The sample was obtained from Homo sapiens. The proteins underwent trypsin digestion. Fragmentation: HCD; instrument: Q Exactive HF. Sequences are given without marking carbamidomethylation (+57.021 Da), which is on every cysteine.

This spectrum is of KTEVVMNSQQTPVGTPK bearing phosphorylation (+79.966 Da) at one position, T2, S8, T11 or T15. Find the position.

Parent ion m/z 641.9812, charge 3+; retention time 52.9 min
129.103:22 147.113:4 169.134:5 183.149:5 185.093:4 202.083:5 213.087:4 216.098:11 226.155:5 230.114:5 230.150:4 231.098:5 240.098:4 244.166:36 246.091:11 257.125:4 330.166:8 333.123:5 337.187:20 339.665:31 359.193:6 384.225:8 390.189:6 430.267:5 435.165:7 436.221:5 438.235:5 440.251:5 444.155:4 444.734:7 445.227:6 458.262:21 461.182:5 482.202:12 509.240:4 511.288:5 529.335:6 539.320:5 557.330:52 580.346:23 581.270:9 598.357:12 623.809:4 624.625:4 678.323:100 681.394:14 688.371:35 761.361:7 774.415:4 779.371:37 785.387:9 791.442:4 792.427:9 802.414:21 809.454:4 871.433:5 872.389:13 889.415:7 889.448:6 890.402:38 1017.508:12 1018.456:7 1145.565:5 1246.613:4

The modification lies on T15, hence KTEVVMNSQQTPVGT(ph)PK. For y6²⁺ at 339.665, y4 at 482.202 and y6 at 678.323, T15 gives a match and placement on T11 gives none. Judged by y6²⁺ at 339.665, y6 at 678.323 and y7 at 779.371, the fit is to T15 and not to S8. The assignment to T15 agrees with b5 at 557.330, y6 at 678.323 and y7 at 779.371, while the assignment to T2 does not.

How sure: confident
Peak assignments: 129.10 y1-H2O | 147.11 y1 | 202.08 internal-NS | 213.09 internal-TE-H2O | 216.10 internal-SQ | 226.16 y2-H2O | 230.11 internal-QT | 230.15 b2 | 231.10 internal-TE | 244.17 y2 | 246.09 internal-MN | 257.13 internal-QQ | 330.17 internal-TEV | 333.12 internal-MNS | 339.67 y6²⁺ | 359.19 b3 | 384.23 y4-H3PO4 | 390.19 y7²⁺ | 430.27 a4 | 435.17 internal-PVGT(ph) | 436.22 b8-H2O²⁺ | 440.25 b4-H2O | 445.23 b8²⁺ | 458.26 b4 | 461.18 internal-MNSQ | 482.20 y4 | 509.24 y9-H2O²⁺ | 529.34 a5 | 539.32 b5-H2O | 557.33 b5 | 580.35 y6-H3PO4 | 581.27 y5 | 623.81 b11²⁺ | 678.32 y6 | 681.39 y7-H3PO4 | 688.37 b6 | 761.36 y7-H2O | 774.42 a7 | 779.37 y7 | 785.39 b7-NH3 | 802.41 b7 | 809.45 y8-H3PO4 | 871.43 b8-H2O | 889.42 b16²⁺ | 889.45 b8 | 890.40 y8-NH3 | 1017.51 b9 | 1018.46 y9-NH3 | 1145.57 b10 | 1246.61 b11